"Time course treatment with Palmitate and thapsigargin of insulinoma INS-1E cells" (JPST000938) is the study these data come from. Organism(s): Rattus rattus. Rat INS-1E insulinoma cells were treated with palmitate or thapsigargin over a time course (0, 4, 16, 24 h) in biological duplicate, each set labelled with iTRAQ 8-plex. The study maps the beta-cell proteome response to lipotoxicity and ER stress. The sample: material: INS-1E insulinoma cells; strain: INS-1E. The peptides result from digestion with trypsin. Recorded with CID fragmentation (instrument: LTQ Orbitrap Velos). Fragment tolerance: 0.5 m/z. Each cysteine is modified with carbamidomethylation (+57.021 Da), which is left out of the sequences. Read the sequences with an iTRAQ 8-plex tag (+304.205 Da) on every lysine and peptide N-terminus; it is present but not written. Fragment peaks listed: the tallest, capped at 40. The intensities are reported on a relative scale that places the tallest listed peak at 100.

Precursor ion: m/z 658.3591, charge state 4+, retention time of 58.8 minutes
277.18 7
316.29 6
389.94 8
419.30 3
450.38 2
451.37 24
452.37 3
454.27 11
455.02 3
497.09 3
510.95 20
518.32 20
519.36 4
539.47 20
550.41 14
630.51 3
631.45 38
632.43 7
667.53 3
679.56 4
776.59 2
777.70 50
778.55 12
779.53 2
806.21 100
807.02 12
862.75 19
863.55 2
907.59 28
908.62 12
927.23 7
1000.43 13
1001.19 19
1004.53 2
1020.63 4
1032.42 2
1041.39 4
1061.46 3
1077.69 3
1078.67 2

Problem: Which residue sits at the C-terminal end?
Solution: K = lysine.

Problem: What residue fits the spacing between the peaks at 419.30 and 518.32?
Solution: The two peaks differ by 99.02; this matches valine (V), residue mass 99.07.

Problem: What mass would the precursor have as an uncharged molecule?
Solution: 2629.407 Da, the result of (m/z minus 1.00728) times 4.

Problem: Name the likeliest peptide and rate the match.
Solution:
#1 NVIFEIGPTEEVGDFEVK (prob. 0.99)

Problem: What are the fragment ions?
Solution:
ion	m/z
b1	419.30
y1	451.37
y1 13C	452.37
b5++	454.27
b6++	510.95
b2	518.32
b2 13C	519.36
b7++	539.47
y2	550.41
b3	631.45
b3 13C	632.43
y3	679.56
y11++	777.70
y12++	806.21
y13++	862.75
b5	907.59
b5 13C	908.62
y14++	927.23
y15++	1000.43
b6	1020.63
b7	1077.69
b7 13C	1078.67

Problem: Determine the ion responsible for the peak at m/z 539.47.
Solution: For m/z 539.47, the assignment is b7++: the first 7 residues (NVIFEIG), charge 2+.

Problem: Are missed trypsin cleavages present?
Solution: None.

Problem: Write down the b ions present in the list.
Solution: b1, b2, b3, b5, b6 and b7.